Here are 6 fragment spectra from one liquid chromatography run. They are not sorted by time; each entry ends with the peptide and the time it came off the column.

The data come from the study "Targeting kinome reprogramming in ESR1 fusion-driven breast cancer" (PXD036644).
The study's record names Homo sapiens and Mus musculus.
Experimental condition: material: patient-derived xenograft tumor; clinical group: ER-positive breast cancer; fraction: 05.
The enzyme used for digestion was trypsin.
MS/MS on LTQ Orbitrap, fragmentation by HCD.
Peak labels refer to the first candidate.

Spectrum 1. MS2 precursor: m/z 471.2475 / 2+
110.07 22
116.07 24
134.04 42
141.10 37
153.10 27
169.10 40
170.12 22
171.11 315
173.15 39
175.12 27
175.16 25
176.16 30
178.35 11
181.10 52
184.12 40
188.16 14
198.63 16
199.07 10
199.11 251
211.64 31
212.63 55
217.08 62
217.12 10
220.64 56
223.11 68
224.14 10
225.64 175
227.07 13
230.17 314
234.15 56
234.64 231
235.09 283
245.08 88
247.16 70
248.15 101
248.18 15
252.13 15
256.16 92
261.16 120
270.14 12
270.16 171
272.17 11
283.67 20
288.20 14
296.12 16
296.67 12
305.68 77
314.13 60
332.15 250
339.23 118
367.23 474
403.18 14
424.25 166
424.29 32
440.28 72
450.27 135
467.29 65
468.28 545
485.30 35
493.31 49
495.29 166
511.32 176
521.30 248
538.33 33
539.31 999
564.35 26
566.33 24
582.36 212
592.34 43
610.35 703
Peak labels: y1+ +D 134.04; y2+ +T 235.09; y3+ +P 332.15; y4+ +A 403.18; b1+ +(+229.16)-H 367.23; b2+ +T 468.28; b3+ +A 539.31; b4+ +A 610.35; b4++ 305.68; y2-H2O+ 217.08; y3-H2O+ 314.13; b2-H2O+ 450.27; b3-H2O+ 521.30; b4-H2O+ 592.34; b4-H2O++ 296.67; a1+ 339.23; a2+ 440.28; a3+ 511.32; a4+ 582.36; internal AP-CO 141.10; internal AP 169.10; internal PT-CO 171.11; internal PT-H2O 181.10; internal PT 199.11; internal APT-H2O 252.13; internal APT 270.14; H immonium 110.07; tag ion 230.17
Candidates:
#1 (+229.16)-HTAAPTD (0.99)
Elution time: 20.8 minutes

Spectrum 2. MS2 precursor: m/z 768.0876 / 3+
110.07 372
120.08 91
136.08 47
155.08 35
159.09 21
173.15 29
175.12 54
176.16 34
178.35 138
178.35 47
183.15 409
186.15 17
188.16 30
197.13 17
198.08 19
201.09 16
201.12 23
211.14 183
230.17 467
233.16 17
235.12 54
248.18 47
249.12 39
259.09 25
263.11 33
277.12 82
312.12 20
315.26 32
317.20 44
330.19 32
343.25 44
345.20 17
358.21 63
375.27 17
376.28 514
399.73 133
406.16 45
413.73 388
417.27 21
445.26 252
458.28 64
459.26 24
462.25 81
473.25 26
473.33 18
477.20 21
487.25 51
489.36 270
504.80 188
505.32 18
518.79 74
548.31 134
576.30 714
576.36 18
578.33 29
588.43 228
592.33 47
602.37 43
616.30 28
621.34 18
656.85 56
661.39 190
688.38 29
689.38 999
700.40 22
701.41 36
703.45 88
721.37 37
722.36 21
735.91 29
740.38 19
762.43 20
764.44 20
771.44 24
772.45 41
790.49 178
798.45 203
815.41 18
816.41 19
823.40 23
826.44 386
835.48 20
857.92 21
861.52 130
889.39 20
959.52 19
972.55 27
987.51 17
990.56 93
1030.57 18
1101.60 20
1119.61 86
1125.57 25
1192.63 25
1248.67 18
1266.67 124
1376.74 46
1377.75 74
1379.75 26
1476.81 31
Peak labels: y1+ +K(+229.16) 376.28; y2+ +I 489.36; y3+ +V 588.43; y4+ +D 703.45; y5+ +S 790.49; y6+ +A 861.52; y7+ +E 990.56; y8+ +E 1119.61; y9+ +F 1266.67; y10+ +I 1379.75; y11+ +P 1476.81; b1+ +(+229.16)-S 317.20; b2+ +Q 445.26; b3+ +M 576.30; b4+ +L 689.38; b5+ +H 826.44; b5++ 413.73; b6++ +P 462.25; b7++ +I 518.79; b8++ +F 592.33; b9++ +E 656.85; b10++ +E 721.37; b13++ +ASD 857.92; y7-H2O+ 972.55; y8-H2O+ 1101.60; y9-H2O+ 1248.67; a2+ 417.27; a3+ 548.31; a4+ 661.39; a5+ 798.45; internal PI-CO 183.15; internal EA 201.09; internal PI 211.14; internal HP 235.12; internal FE-CO 249.12; internal EE 259.09; internal FE 277.12; internal PIF 358.21; internal FEE 406.16; internal FEEA 477.20; internal PIFE 487.25; internal PIFEE 616.30; H immonium 110.07; F immonium 120.08; tag ion 230.17
Candidates:
#1 (+229.16)-SQMLHPIFEEASDVIK(+229.16) (0.99)
Elution time: 83.8 minutes

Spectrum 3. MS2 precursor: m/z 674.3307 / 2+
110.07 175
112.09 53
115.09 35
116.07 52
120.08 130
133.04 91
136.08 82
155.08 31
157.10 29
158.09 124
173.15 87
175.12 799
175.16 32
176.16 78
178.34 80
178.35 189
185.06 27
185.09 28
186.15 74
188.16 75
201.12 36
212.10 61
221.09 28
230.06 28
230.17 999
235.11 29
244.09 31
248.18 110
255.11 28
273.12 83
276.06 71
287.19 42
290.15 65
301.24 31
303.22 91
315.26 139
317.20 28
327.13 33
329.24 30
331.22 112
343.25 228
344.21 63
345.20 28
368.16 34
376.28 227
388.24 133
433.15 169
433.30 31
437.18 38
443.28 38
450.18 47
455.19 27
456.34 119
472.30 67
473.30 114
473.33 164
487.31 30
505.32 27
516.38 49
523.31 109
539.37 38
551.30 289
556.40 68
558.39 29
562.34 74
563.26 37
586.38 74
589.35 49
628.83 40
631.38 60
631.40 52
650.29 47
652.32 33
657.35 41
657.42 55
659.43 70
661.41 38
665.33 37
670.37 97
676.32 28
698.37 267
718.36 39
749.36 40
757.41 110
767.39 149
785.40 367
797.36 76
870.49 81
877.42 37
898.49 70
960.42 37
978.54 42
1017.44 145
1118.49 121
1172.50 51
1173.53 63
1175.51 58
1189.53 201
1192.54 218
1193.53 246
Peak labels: y1+ +R 175.12; y2+ +D 290.15; y3+ +C(+57.02) 450.18; y4+ +I 563.26; y5+ +S 650.29; y6+ +F 797.36; y7+ +Y 960.42; y8+ +G 1017.44; b1+ +(+229.16)-T 331.22; b2+ +G 388.24; b3+ +Y 551.30; b4+ +F 698.37; b5+ +S 785.40; b6+ +I 898.49; b8+ +C(+57.02)D 1173.53; y1-NH3+ 158.09; y2-NH3+ 273.12; y3-NH3+ 433.15; b5-H2O+ 767.39; a1+ 303.22; a3+ 523.31; a4+ 670.37; a5+ 757.41; a6+ 870.49; parent-H2O++ 665.33; internal GYF 368.16; internal GYFS 455.19; R-NH3 immonium 112.09; F immonium 120.08; C(cam) immonium 133.04; Y immonium 136.08; tag ion 230.17
Candidates:
#1 (+229.16)-TGYFSIC(+57.02)DR (0.99)
Elution time: 52.3 minutes

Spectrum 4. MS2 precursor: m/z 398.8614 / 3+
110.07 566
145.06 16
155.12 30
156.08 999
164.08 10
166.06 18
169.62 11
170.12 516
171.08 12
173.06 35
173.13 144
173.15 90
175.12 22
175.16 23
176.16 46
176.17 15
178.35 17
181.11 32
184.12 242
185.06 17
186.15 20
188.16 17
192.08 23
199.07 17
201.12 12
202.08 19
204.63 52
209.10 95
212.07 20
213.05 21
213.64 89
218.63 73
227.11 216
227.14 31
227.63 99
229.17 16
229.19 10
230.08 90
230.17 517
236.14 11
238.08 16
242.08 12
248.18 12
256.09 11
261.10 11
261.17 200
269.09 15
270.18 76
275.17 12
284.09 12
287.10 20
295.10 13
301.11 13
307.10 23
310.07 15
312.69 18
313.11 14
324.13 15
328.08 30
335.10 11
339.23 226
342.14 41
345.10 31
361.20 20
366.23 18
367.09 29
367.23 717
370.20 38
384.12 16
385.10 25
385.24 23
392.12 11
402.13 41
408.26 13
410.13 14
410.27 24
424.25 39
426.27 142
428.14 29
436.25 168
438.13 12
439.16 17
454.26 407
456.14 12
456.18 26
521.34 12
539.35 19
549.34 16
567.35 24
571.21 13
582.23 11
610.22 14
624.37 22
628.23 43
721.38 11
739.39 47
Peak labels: y1+ +H 156.08; y2+ +A 227.11; y3+ +D 342.14; y4+ +N 456.18; y5+ +D 571.21; y6+ +G 628.23; b1+ +(+229.16)-H 367.23; b1++ 184.12; b2+ +S 454.26; b2++ 227.63; b3+ +L 567.35; b4+ +G 624.37; b4++ 312.69; b5+ +D 739.39; b5++ 370.20; y2-H2O+ 209.10; y3-H2O+ 324.13; y4-NH3+ 439.16; y6-H2O+ 610.22; b2-H2O+ 436.25; b2-H2O++ 218.63; b3-H2O+ 549.34; b3-H2O++ 275.17; b5-H2O+ 721.38; b5-H2O++ 361.20; a1+ 339.23; a2+ 426.27; a3+ 539.35; internal GD-CO 145.06; internal GD 173.06; internal SL-CO 173.13; internal SL 201.12; internal DN-CO 202.08; internal DN 230.08; internal GDN 287.10; internal NDA 301.11; internal DND 345.10; internal GDND 402.13; H immonium 110.07; tag ion 230.17
Candidates:
#1 (+229.16)-HSLGDNDAH (0.99)
Elution time: 20.8 minutes

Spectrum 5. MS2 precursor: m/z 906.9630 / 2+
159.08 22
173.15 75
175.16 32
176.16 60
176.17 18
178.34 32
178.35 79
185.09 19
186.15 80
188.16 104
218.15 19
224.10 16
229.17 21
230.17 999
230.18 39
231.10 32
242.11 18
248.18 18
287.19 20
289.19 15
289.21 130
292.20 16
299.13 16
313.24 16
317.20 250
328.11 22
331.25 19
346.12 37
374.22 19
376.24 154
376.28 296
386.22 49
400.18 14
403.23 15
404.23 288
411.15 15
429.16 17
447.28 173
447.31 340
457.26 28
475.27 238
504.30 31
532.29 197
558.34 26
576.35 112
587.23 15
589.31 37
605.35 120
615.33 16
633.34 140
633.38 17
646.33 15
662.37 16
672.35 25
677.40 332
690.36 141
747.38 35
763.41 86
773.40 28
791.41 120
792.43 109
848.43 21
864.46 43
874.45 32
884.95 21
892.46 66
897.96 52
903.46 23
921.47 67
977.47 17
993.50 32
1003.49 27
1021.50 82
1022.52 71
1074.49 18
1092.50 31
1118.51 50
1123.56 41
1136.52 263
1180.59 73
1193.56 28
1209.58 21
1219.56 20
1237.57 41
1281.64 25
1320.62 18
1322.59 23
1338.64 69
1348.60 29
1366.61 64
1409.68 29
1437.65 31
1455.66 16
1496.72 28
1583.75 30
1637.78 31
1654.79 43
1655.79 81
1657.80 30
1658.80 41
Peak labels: y1+ +K(+229.16) 376.28; y2+ +A 447.31; y3+ +E 576.35; y4+ +T 677.40; y5+ +D 792.43; y6+ +E 921.47; y7+ +T 1022.52; y8+ +T 1123.56; y9+ +G 1180.59; y10+ +T 1281.64; y13+ +SAG 1496.72; b1+ +(+229.16)-S 317.20; b2+ +S 404.23; b3+ +A 475.27; b4+ +G 532.29; b5+ +T 633.34; b6+ +G 690.36; b7+ +T 791.41; b8+ +T 892.46; b9+ +E 1021.50; b10+ +D 1136.52; b11+ +T 1237.57; b12+ +E 1366.61; b13+ +A 1437.65; y3-H2O+ 558.34; y6-H2O+ 903.46; b2-H2O+ 386.22; b3-H2O+ 457.26; b5-H2O+ 615.33; b6-H2O+ 672.35; b7-H2O+ 773.40; b8-H2O+ 874.45; b9-H2O+ 1003.49; b10-H2O+ 1118.51; b11-H2O+ 1219.56; b12-H2O+ 1348.60; a1+ 289.21; a2+ 376.24; a3+ 447.28; a4+ 504.30; a5+ 605.35; a6+ 662.37; a7+ 763.41; a8+ 864.46; a9+ 993.50; a11+ 1209.58; parent-H2O++ 897.96; internal SA 159.08; internal TE 231.10; internal TED-H2O 328.11; internal TED 346.12; tag ion 230.17
Candidates:
#1 (+229.16)-SSAGTGTTEDTEAK(+229.16) (0.99)
Elution time: 28.1 minutes

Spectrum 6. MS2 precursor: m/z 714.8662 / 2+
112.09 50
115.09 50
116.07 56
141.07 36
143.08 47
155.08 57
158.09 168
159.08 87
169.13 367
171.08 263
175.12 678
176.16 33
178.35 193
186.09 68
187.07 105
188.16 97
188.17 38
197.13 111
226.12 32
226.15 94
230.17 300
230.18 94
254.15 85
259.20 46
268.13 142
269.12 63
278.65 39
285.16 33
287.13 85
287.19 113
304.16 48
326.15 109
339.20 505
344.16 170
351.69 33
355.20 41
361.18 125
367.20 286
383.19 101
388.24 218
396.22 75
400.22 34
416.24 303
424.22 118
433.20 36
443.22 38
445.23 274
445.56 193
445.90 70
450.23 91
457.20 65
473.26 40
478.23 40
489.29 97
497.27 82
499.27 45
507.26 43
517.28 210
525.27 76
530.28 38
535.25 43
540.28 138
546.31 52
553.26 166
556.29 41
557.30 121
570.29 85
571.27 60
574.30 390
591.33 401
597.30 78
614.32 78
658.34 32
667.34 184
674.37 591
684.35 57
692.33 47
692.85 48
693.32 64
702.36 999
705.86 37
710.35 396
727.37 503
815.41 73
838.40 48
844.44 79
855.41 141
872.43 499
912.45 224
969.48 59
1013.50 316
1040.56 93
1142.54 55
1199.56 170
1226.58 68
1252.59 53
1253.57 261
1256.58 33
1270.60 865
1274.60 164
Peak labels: y1+ +R 175.12; y2+ +E 304.16; y3+ +G 361.18; y5+ +PV 557.30; y6+ +G 614.32; y7+ +P(+15.99) 727.37; y9+ +GQ 912.45; y10+ +T 1013.50; y10++ 507.26; y11+ +E 1142.54; b1+ +(+229.16)-G 287.19; b2+ +E 416.24; b3+ +T 517.28; b4+ +G 574.30; b5+ +Q 702.36; b6+ +P(+15.99) 815.41; b7+ +G 872.43; b8+ +P 969.48; y1-NH3+ 158.09; y2-NH3+ 287.13; y3-NH3+ 344.16; y4-NH3+ 443.22; y5-NH3+ 540.28; y6-NH3+ 597.30; y7-NH3+ 710.35; y8-NH3+ 838.40; b3-H2O+ 499.27; b4-H2O+ 556.29; b5-H2O+ 684.35; b7-NH3+ 855.41; a1+ 259.20; a2+ 388.24; a3+ 489.29; a4+ 546.31; a5+ 674.37; a7+ 844.44; parent-H2O++ 705.86; internal TG-H2O 141.07; internal P(+15.99)G-CO 143.08; internal GP 155.08; internal TG 159.08; internal PV-CO 169.13; internal P(+15.99)G 171.08; internal GQ 186.09; internal GE 187.07; internal PV 197.13; internal GPV 254.15; internal P(+15.99)GP 268.13; internal P(+15.99)GPV 367.20; internal PVGE 383.19; internal P(+15.99)GPVG 424.22; internal P(+15.99)GPVGE 553.26; R-NH3 immonium 112.09; tag ion 230.17
Candidates:
#1 (+229.16)-GETGQP(+15.99)GPVGER (0.90)
Elution time: 24.8 minutes